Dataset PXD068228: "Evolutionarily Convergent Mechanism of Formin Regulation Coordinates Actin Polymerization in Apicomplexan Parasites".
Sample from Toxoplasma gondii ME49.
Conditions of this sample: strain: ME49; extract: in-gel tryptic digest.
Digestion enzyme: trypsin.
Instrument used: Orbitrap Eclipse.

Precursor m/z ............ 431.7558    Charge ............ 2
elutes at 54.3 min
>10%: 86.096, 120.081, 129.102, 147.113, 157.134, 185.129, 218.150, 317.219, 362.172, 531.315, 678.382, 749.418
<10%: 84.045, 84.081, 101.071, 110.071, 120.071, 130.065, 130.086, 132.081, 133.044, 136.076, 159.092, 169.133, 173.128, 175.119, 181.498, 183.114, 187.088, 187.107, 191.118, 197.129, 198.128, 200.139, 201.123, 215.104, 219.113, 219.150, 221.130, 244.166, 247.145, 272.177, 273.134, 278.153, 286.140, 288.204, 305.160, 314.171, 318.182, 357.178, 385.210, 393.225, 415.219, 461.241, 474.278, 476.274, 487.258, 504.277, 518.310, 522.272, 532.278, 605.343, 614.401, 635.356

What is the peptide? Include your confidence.
LAFVDVAK
P(correct): 0.99
Next best: none

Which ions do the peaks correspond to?
imm. K-NH3 84.081
imm. L/I 86.096
imm. F 120.081
y1-H2O 129.102
y1-NH3 130.086
y1 147.113
a2 157.134
b2 185.129
internal VD-CO 187.107
internal AF-CO 191.118
y2-H2O 200.139
y2-NH3 201.123
internal VD 215.104
y2 218.150
internal AF 219.113
internal FV-CO 219.150
internal FV 247.145
internal DVA 286.140
internal VDV 314.171
y3 317.219
internal AFV 318.182
internal FVD 362.172
internal VDVA 385.210
y4-NH3 415.219
internal FVDV 461.241
y5 531.315
y6 678.382
y7 749.418

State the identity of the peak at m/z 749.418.
Identity of m/z 749.418: y7 - the last 7 residues (AFVDVAK), charge 1+.

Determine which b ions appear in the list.
b2.

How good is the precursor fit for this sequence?
The calculated m/z comes out at 431.7553, for an error of +1.2 ppm.

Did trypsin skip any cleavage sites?
Zero.